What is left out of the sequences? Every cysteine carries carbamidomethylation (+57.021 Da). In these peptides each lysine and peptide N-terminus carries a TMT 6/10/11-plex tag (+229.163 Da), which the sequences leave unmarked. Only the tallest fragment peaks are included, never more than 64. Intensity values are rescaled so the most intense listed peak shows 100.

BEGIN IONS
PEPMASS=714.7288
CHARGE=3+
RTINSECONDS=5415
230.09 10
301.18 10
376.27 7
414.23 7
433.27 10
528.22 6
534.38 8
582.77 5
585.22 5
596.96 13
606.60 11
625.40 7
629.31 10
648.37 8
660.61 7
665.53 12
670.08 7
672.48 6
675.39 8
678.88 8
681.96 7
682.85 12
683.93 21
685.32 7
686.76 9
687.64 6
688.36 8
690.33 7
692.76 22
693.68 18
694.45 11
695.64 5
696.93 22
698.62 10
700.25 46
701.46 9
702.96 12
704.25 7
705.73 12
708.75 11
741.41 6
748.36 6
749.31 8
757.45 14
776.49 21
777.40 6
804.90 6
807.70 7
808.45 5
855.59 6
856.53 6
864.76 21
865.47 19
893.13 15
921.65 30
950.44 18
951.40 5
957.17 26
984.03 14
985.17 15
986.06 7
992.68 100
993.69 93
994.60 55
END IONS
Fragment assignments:
y1: 376.27
y2: 433.27
y3: 534.38
y4: 648.37
y5: 749.31
y8: 950.44
y11^2+: 683.93
y12^2+: 757.45
y14^2+: 864.76
y15^2+: 921.65
b1: 301.18
b2: 414.23
b3: 528.22
b4: 629.31
b5: 776.49
b8^2+: 596.96
b9^2+: 625.40
b13^2+: 804.90
prec-18^3+: 708.75
b5 isotope: 777.40
y8 isotope: 951.40
Top candidate: AINTFPYRGGSTNTGK
Estimated probability: 99%
Theoretical neutral mass: 2141.1635 Da | Precursor error: +0.5 ppm | Share of listed intensity explained: 26% | Backbone bonds with an ion: 12 of 15 | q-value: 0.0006 | Protein match: Collagen alpha-1(XII) chain (Col12a1, Q60847) | Residues: 506-521 | Species: Mus musculus | Observed mass: 2141.165 Da | Order taken from the database: P6-R8, G10-S11

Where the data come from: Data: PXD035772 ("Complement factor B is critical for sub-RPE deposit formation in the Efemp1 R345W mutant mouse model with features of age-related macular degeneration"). Taxonomy: Mus musculus. Protein digestion was performed with trypsin. Spectra from Orbitrap Fusion Lumos, fragmentation method CID. Low-resolution MS/MS; allow 0.5 m/z on fragment masses.